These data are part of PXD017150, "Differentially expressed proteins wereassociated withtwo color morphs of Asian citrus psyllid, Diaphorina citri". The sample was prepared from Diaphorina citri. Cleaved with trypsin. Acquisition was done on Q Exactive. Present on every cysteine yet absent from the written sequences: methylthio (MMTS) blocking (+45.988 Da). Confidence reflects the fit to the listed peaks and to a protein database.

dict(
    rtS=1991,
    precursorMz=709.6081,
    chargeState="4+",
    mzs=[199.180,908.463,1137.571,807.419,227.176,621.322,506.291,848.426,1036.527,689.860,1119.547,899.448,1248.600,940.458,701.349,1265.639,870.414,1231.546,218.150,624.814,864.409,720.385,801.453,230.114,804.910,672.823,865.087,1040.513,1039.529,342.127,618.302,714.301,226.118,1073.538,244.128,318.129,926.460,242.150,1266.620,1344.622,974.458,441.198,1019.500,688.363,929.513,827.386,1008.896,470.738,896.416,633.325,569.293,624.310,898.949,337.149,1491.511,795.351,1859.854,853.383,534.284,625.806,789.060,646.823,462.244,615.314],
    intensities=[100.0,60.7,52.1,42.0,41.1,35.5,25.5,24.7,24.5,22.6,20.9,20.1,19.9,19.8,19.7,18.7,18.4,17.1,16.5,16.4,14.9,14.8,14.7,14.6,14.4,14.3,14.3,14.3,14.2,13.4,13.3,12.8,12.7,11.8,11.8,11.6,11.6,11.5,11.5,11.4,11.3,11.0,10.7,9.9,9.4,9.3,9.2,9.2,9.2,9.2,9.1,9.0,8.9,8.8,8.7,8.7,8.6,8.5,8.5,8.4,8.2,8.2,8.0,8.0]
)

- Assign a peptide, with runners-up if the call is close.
  1) LLEDKPEDVTSTEIQTQTSVDSSGKK (confident)

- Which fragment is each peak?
  199.180: a2+ | 227.176: b2+ | 230.114: int(QT) | 242.150: int(IQ) | 244.128: int(DK) | 318.129: int(STE) | 342.127: int(PED) | 441.198: int(PEDV) | 470.738: b8++ | 506.291: y5+ | 569.293: y11++ | 621.322: y6+ | 624.310: y12-H2O++ | 624.814: y12-NH3++ | 633.325: y12++ | 689.860: y13++ | 720.385: y7+ | 789.060: y22+++ | 804.910: y15++ | 807.419: y8+ | 848.426: y16++ | 870.414: y24+++ | 898.949: y17++ | 908.463: y9+ | 940.458: b8+ | 1019.500: y10-NH3+ | 1036.527: y10+ | 1039.529: b9+ | 1119.547: y11-H2O+ | 1137.571: y11+ | 1248.600: y12-NH3+ | 1265.639: y12+

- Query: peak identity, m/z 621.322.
  Peak m/z 621.322 -> y6+: the last 6 residues (DSSGKK), charge 1+.

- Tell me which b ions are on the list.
  b2, b8 and b9.

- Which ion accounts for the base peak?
  The signal at m/z 199.180 is annotated a2+: the first 2 residues (LL), charge 1+, minus CO.

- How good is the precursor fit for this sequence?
  The deviation from the calculated m/z of 709.6081 is 0.0 ppm.